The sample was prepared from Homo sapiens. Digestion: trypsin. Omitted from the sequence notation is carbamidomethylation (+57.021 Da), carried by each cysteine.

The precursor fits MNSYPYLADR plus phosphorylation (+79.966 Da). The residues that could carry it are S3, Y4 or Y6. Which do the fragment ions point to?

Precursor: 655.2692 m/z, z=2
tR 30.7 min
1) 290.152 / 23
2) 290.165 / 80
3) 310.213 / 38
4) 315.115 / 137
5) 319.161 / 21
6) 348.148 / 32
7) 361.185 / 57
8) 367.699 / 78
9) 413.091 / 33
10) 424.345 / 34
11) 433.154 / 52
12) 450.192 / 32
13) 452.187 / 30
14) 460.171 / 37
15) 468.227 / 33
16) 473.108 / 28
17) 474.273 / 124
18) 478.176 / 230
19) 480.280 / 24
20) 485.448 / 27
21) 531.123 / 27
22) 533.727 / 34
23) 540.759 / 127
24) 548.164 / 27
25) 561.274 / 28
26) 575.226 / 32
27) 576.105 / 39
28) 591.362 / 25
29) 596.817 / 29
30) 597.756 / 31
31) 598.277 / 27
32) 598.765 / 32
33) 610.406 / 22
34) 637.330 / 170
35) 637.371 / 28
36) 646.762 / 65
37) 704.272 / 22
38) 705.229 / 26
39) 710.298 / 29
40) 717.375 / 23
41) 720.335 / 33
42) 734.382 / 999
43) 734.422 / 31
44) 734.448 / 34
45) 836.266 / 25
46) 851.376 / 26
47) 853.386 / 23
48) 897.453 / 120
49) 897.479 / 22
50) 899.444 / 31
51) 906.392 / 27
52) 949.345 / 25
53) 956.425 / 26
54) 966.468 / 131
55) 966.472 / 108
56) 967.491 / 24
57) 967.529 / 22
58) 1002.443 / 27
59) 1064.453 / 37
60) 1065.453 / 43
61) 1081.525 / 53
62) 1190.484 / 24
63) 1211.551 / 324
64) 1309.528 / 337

S3 carries the modification: MNS[Phospho]YPYLADR. S3, not Y4, is consistent with b3 at 413.091 and y7 at 897.453. Fits S3, not Y6: y5 at 637.330, y6 at 734.382 and y7 at 897.453.

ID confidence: 99%
Peak identities: 734.382 -> y6, 1309.528 -> p, 478.176 -> b4-H3PO4, 637.330 -> y5, 315.115 -> b3-H3PO4, 966.468 -> y8-H3PO4, 540.759 -> y9-H3PO4(2+), 474.273 -> y4, 897.453 -> y7, 367.699 -> y6(2+), 646.762 -> p-NH3(2+), 361.185 -> y3, 1065.453 -> y8 M+1, 1064.453 -> y8, 413.091 -> b3, 575.226 -> b5-H3PO4, 851.376 -> b7-H3PO4, 836.266 -> b6, 949.345 -> b7, 290.152 -> y2